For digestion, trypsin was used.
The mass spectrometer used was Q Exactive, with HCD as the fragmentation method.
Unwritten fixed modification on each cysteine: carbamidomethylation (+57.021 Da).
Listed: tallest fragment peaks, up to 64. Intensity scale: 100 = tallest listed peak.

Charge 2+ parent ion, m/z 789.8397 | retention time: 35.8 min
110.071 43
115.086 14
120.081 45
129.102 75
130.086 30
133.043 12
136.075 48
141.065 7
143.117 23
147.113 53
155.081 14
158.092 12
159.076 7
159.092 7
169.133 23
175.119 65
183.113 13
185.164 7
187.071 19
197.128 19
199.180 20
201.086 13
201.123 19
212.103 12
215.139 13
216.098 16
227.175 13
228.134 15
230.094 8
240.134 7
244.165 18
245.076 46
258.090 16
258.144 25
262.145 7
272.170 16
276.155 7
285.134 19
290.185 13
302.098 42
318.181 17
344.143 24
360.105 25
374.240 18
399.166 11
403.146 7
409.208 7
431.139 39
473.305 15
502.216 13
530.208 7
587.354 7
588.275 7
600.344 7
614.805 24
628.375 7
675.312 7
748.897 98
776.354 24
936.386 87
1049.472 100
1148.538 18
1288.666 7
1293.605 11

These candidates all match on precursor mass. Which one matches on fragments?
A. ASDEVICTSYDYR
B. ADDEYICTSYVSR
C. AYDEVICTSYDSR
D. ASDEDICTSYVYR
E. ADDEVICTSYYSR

E fits best.

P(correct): 99%
Interpreted peaks:
133.043  C(cam) immonium
136.075  Y immonium
158.092  y(1)-NH3
159.076  a(2)
175.119  y(1)
187.071  b(2)
302.098  b(3)
344.143  internal-DEV
360.105  internal-DDE
403.146  a(4)
431.139  b(4)
502.216  a(5)
530.208  b(5)
588.275  y(4)
675.312  y(5)
776.354  y(6)
936.386  y(7)
1049.472  y(8)
1148.538  y(9)